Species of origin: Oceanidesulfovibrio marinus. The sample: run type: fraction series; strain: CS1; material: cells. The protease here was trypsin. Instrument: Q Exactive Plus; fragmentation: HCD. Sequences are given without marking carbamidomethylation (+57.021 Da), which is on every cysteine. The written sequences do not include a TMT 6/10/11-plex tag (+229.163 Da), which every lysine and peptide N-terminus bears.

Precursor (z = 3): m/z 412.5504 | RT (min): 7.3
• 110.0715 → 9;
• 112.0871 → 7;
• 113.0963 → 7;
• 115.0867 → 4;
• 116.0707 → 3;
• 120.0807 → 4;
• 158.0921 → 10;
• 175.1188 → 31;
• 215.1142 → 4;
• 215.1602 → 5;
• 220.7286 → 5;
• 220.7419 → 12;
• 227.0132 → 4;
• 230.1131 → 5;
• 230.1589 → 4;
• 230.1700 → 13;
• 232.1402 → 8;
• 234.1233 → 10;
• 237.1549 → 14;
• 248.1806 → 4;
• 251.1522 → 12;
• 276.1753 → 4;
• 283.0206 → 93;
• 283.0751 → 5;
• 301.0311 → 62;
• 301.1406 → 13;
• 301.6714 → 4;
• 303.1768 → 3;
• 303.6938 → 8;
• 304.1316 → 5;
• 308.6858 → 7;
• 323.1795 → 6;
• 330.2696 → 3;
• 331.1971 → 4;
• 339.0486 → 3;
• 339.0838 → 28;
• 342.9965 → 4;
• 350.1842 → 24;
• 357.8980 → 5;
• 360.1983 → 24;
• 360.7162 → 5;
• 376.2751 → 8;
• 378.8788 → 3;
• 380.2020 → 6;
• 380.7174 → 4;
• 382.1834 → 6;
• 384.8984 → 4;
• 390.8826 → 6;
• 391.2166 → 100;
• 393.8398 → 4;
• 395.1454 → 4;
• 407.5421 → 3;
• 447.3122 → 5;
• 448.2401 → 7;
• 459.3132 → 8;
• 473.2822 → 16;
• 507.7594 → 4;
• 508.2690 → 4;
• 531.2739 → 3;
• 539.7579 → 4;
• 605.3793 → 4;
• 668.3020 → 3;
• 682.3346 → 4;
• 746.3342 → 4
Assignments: 112.09 is imm(R-NH3); 158.09 is y1-NH3; 175.12 is y1; 215.11 is y2-NH3; 230.17 is whole tag; 232.14 is y2; 251.15 is b2++; 303.18 is y3; 360.20 is y4; 382.18 is b4++; 391.22 is precursor-CH4SO+++; 473.28 is y5; 746.33 is b4-NH3
Assignment: RDM(ox)DIGAGR, firm, 99%
Chemical formula: C46[13C]4H87N16[15N]O17S
Mass error: +0.2 ppm
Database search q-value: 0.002
Protein match: Right-handed parallel beta-helix repeat-containing protein (E8L03_02975, A0ABX6NBI6)
Protein's organism: Oceanidesulfovibrio marinus
Order taken from the database: R1-D2, M3-D4